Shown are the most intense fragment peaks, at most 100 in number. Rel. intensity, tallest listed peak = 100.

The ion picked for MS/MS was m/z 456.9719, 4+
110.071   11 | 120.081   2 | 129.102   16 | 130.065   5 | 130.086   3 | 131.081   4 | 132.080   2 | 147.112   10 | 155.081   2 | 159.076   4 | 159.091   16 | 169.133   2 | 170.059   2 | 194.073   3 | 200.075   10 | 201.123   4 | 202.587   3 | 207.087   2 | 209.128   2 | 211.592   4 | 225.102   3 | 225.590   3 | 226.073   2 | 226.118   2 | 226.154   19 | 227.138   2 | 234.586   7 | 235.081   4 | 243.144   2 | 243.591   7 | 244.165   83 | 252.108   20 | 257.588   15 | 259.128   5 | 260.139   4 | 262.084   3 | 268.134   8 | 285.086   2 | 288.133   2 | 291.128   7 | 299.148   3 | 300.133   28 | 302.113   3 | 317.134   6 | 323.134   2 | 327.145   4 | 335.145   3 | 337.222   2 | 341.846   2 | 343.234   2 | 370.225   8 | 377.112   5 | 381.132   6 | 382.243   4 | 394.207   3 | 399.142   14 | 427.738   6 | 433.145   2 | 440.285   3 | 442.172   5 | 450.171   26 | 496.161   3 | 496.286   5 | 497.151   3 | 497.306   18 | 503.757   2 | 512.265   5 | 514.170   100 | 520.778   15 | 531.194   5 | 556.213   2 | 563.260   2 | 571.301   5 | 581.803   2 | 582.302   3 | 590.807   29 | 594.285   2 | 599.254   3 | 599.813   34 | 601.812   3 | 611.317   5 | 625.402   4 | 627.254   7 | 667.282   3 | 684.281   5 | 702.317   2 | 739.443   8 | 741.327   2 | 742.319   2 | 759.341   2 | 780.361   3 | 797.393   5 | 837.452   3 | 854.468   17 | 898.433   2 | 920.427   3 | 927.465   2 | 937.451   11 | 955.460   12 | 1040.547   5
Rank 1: HNM(ox)DIGTWDNKGPVPK [near certain]
Modifications: oxidation on M3 | Elemental formula: C79H121N23O25S | Precursor mass error: -2.2 ppm | Matched intensity: 72% | Cleavages seen: 14 of 15 | From protein: YTH domain-containing family protein 1 (YTHDF1, Q9BYJ9) | Position in protein: 267-282 | Species: Homo sapiens
Marked peaks: 110.071 -> imm H | 129.102 -> y1-H2O+ | 130.086 -> y1-NH3+ | 131.081 -> GT-CO internal | 147.112 -> y1+ | 155.081 -> GP internal | 159.076 -> GT internal | 159.091 -> imm W | 200.075 -> b3++ | 226.154 -> y2-H2O+ | 227.138 -> y2-NH3+ | 235.081 -> b2-NH3+ | 243.144 -> NK internal | 244.165 -> y2+ | 252.108 -> b2+ | 257.588 -> b4++ | 260.139 -> TW-CO internal | 262.084 -> NM(ox) internal | 288.133 -> TW internal | 302.113 -> WD internal | 335.145 -> b3-CH4SO+ | 343.234 -> y3+ | 370.225 -> y7++ | 377.112 -> NM(ox)D internal | 381.132 -> b3-H2O+ | 382.243 -> KGPV internal | 399.142 -> b3+ | 427.738 -> y8++ | 440.285 -> y4+ | 450.171 -> b4-CH4SO+ | 496.161 -> b4-H2O+ | 497.306 -> y5+ | 512.265 -> y9-NH3++ | 514.170 -> b4+ | 520.778 -> y9++ | 571.301 -> y10++ | 590.807 -> y11-H2O++ | 599.813 -> y11++ | 625.402 -> y6+ | 627.254 -> b5+ | 684.281 -> b6+ | 739.443 -> y7+ | 837.452 -> y8-NH3+ | 854.468 -> y8+ | 1040.547 -> y9+

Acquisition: The sample was taken from Homo sapiens. Protease: trypsin. Fragmentation | HCD.